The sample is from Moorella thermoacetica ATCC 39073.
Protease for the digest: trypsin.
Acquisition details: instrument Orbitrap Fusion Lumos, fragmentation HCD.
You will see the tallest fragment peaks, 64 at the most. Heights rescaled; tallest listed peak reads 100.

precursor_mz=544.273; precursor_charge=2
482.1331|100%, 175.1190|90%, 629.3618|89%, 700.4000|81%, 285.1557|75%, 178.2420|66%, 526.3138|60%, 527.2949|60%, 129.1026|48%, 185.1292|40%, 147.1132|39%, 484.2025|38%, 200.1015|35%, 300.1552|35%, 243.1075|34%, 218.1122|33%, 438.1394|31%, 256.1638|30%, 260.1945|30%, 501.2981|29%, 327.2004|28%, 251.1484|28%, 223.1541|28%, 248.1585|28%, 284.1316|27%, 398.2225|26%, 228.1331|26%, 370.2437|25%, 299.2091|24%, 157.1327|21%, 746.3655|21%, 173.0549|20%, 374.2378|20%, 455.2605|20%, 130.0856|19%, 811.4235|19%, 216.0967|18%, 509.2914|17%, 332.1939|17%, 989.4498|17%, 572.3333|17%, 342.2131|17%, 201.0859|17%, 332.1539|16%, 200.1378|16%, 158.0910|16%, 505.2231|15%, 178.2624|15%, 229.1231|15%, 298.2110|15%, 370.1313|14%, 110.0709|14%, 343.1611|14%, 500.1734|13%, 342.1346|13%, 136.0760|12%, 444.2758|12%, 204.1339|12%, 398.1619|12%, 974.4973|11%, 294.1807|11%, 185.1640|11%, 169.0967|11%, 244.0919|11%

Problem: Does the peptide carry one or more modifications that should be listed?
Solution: No, nothing to report.

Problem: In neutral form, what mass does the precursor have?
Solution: The calculation (m/z − 1.00728) × 2 returns 1086.531 Da.

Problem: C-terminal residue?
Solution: Lysine (K).

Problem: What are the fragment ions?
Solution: 147.1132 = y1, 248.1585 = y2, 444.2758 = y4, 501.2981 = y5, 572.3333 = y6, 629.3618 = y7, 700.4000 = y8, 173.0549 = b2, 129.1026 = y1-H2O, 130.0856 = y1-NH3, 811.4235 = y9-NH3, 370.1313 = b4-H2O, 200.1015 = internal-AGA

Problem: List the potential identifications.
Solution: DGSQAGAGPVTK, near certain

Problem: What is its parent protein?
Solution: Copper amine oxidase-like protein (Moth_2083, Q2RGR3), residues 177 to 188.